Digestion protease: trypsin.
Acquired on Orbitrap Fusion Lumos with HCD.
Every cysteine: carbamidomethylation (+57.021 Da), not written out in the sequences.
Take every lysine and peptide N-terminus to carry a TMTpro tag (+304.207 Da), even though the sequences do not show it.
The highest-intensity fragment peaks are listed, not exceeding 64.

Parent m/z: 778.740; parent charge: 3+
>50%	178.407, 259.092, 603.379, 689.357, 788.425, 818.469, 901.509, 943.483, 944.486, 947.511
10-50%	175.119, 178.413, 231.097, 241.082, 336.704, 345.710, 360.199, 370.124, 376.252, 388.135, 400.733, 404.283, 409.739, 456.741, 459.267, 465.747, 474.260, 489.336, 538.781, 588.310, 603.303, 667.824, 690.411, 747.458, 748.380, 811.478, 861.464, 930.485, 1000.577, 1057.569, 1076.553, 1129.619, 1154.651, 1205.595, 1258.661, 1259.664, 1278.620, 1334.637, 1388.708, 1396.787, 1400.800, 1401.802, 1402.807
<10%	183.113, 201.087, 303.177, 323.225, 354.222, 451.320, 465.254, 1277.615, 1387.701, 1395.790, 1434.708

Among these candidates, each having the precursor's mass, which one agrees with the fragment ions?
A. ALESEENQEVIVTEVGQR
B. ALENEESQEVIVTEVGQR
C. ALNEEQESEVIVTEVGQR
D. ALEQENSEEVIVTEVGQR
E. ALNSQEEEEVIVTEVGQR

E, namely ALNSQEEEEVIVTEVGQR.

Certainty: 0.99
Ion assignments:
mz,ion
175.119,y1 +R
303.177,y2 +Q
360.199,y3 +G
459.267,y4 +V
588.310,y5 +E
689.357,y6 +T
788.425,y7 +V
901.509,y8 +I
1000.577,y9 +V
1129.619,y10 +E
1258.661,y11 +E
1387.701,y12 +E
376.252,b1 +A
489.336,b2 +L
603.379,b3 +N
690.411,b4 +S
818.469,b5 +Q
947.511,b6 +E
1076.553,b7 +E
1205.595,b8 +E
1334.637,b9 +E
930.485,b6-17
231.097,internal-TE
241.082,internal-EE-18
259.092,internal-EE
370.124,internal-EEE-18
388.135,internal-EEE
1259.664,y11 13C
1388.708,y12 13C